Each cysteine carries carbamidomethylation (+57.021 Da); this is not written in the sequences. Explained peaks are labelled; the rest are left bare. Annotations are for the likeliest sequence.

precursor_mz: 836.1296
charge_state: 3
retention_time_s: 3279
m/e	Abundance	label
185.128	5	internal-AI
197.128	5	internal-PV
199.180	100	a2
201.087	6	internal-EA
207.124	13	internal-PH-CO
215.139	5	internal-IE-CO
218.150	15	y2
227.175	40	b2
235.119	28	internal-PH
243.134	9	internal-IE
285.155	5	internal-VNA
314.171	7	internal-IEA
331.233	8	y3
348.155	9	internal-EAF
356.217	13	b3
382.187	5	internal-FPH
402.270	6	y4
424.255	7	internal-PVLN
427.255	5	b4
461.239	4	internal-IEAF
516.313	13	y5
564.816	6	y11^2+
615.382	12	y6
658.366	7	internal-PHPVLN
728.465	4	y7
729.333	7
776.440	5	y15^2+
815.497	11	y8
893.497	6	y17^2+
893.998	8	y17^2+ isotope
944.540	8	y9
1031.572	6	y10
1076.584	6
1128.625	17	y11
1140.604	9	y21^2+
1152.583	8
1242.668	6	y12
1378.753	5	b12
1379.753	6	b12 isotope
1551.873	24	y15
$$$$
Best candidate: IIEAFFPHPVLNPSESLVNAIAK - 99%
Molecular formula: C118H184N28O32 | Calculated mass: 2505.3631 Da | Explained intensity: 95% | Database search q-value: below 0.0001 | Source protein: 2,3,4,5-tetrahydropyridine-2,6-dicarboxylate N-succinyltransferase (dapD, B6EGE4) | Residues the ladder does not order: P7-H8, P9-L11, A22-K23

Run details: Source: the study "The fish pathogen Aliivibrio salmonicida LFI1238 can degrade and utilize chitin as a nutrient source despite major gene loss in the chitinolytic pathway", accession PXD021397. The sample material stems from Aliivibrio salmonicida LFI1238. Sample conditions: strain: LFI1238; medium: minimal medium with 1% beta-chitin as sole carbon source; time: mid-exponential phase. Digest: trypsin. Fragmentation by HCD; spectra measured on Q Exactive.